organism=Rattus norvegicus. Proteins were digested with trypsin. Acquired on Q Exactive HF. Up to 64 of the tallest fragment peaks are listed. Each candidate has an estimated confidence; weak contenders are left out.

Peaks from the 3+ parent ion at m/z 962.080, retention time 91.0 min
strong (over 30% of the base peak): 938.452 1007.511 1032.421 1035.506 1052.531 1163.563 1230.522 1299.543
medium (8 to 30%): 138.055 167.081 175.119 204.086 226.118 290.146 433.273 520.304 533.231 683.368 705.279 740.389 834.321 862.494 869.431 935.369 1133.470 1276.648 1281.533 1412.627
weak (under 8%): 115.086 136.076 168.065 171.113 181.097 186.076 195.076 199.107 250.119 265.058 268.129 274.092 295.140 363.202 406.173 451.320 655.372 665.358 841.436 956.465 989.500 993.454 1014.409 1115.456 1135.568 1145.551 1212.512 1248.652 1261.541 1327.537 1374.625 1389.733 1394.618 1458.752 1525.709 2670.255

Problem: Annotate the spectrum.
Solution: {"175.119": "y1 +R", "290.146": "y2 +D", "533.231": "y4 +QD", "705.279": "y6 +GD", "834.321": "y7 +E", "935.369": "y8 +T", "1032.421": "y9 +P", "1230.522": "y11 +PT", "433.273": "b1 +[TMTpro]-Q", "520.304": "b2 +S", "683.368": "b3 +Y", "740.389": "b4 +G", "869.431": "b5 +E", "1261.541": "b8 +S[Phospho]PQ", "1374.625": "b9 +L", "1014.409": "y9-H2O", "1212.512": "y11-H2O", "1299.543": "y12-H3PO4", "1412.627": "y13-H3PO4", "1525.709": "y14-H3PO4", "665.358": "b3-H2O", "938.452": "b6-H3PO4", "1035.506": "b7-H3PO4", "1163.563": "b8-H3PO4", "1276.648": "b9-H3PO4", "1389.733": "b10-H3PO4", "655.372": "a3", "841.436": "a5", "171.113": "int PT-CO", "181.097": "int PT-H2O", "199.107": "int PT", "226.118": "int PQ", "265.058": "int S[Phospho]P", "136.076": "imm Y"}

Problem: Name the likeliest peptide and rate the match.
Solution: [TMTpro]-QSYGES[Phospho]PQLLS[Phospho]PTPTEGDQDDR, probability 99%

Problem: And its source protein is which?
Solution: Actin binding LIM protein family, member 2 (Ablim2, A0ABK0LSX6), residues 365 to 386.

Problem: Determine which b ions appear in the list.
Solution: b1, b2, b3, b4, b5, b8 and b9.

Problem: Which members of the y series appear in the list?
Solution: y1, y2, y4, y6, y7, y8, y9 and y11.